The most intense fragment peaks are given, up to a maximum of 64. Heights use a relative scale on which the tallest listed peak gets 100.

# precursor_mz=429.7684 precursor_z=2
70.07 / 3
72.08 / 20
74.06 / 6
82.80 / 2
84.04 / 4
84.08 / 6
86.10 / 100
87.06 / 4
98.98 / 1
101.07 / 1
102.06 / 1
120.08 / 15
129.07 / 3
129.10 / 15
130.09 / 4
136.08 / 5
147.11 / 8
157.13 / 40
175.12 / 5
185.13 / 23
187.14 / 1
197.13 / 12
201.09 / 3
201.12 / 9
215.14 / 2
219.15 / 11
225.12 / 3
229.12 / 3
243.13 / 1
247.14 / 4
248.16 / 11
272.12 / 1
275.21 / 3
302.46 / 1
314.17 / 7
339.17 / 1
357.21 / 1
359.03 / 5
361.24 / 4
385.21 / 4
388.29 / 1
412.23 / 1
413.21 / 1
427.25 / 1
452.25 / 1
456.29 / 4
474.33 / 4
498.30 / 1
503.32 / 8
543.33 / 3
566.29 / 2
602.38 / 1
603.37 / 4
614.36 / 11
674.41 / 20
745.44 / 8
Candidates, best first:
  LAAELLTK | 99%
Calculated monoisotopic mass: 857.5222 Da | Mass error: +0.0 ppm | Intensity explained: 69% | Measured neutral mass: 857.522 Da | Order not shown by the fragments: none
Peak assignments:
| m/z | ion |
|---|---|
| 74.06 | imm. T |
| 84.04 | imm. E-H2O |
| 84.08 | imm. K-NH3 |
| 86.10 | imm. L/I |
| 102.06 | imm. E |
| 129.10 | y1-H2O |
| 130.09 | y1-NH3 |
| 147.11 | y1 |
| 157.13 | a2 |
| 185.13 | b2 |
| 187.14 | internal LT-CO |
| 197.13 | internal LT-H2O |
| 201.09 | internal AE |
| 215.14 | internal LT |
| 225.12 | internal EL-H2O |
| 243.13 | internal EL |
| 248.16 | y2 |
| 272.12 | internal AAE |
| 314.17 | internal AEL |
| 357.21 | a4 |
| 361.24 | y3 |
| 385.21 | b4 |
| 427.25 | internal AELL |
| 474.33 | y4 |
| 603.37 | y5 |
| 674.41 | y6 |
| 745.44 | y7 |

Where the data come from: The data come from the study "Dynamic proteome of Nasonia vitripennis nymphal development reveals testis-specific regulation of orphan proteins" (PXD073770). The sample was taken from Nasonia vitripennis. The enzyme used for digestion was trypsin. For these measurements the instrument was Q Exactive HF.